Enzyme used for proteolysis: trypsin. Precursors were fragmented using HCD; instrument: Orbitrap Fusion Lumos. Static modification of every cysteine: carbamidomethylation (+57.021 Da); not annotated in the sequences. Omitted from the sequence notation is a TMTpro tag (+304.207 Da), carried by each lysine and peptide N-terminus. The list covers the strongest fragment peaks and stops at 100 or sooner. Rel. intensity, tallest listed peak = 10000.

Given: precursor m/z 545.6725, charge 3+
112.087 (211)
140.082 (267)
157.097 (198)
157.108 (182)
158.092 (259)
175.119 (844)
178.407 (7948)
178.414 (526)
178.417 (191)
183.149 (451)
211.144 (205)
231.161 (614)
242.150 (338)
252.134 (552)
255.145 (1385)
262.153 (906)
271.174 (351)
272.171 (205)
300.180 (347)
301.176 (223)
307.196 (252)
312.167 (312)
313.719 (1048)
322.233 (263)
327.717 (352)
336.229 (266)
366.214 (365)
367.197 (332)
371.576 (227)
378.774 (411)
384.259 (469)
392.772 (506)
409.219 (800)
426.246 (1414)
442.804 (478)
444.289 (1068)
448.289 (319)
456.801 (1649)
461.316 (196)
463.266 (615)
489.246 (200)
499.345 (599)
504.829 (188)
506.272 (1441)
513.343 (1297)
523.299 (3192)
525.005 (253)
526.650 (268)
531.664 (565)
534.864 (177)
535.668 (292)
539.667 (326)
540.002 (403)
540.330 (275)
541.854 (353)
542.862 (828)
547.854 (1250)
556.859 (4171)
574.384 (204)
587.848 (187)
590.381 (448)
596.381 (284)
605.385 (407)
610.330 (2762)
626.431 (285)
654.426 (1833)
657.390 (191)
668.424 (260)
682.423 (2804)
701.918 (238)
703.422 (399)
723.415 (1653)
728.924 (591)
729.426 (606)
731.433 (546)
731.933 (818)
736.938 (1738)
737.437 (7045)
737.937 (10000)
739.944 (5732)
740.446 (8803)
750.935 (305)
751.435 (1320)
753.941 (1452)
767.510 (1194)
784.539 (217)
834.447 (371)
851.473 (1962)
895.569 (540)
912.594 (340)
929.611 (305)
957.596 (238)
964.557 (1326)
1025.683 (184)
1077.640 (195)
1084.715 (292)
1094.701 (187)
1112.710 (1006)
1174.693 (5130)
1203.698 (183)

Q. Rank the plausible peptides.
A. RPILQLSPPGPR - 99%

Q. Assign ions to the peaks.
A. imm. R-NH3 112.087, y1-H2O+ 157.108, y1-NH3+ 158.092, y1+ 175.119, internal-PI-CO 183.149, internal-PI 211.144, b1++ 231.161, internal-LQ 242.150, internal-PPG 252.134, y2-NH3+ 255.145, y5++ 262.153, b2-NH3++ 271.174, y2+ 272.171, y3-NH3+ 312.167, b3-NH3++ 327.717, b3++ 336.229, b4-NH3++ 384.259, b4++ 392.772, y4-NH3+ 409.219, y4+ 426.246, b5-NH3++ 448.289, b5++ 456.801, b1+ 461.316, b6-NH3++ 504.829, y5-NH3+ 506.272, b6++ 513.343, y5+ 523.299, precursor-H2O+++ 539.667, precursor-NH3+++ 540.002, b7-H2O++ 547.854, b7++ 556.859, y11++ 587.848, b8-H2O++ 596.381, b8++ 605.385, y6+ 610.330, b3-NH3+ 654.426, b10++ 682.423, y7+ 723.415, b4-NH3+ 767.510, b4+ 784.539, y8-NH3+ 834.447, y8+ 851.473, b5-NH3+ 895.569, b5+ 912.594, y9+ 964.557, b6+ 1025.683, y10+ 1077.640, a7+ 1084.715, b7-H2O+ 1094.701, b7+ 1112.710, y11+ 1174.693

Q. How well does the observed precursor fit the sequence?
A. Theory gives m/z 545.6724; the error is then +0.3 ppm.

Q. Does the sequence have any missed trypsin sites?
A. Missed sites: 0.

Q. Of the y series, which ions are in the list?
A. y1, y2, y4, y5, y6, y7, y8, y9, y10 and y11.

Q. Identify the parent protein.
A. Formin-binding protein 4 (FNBP4, Q8N3X1), residues 12 to 23.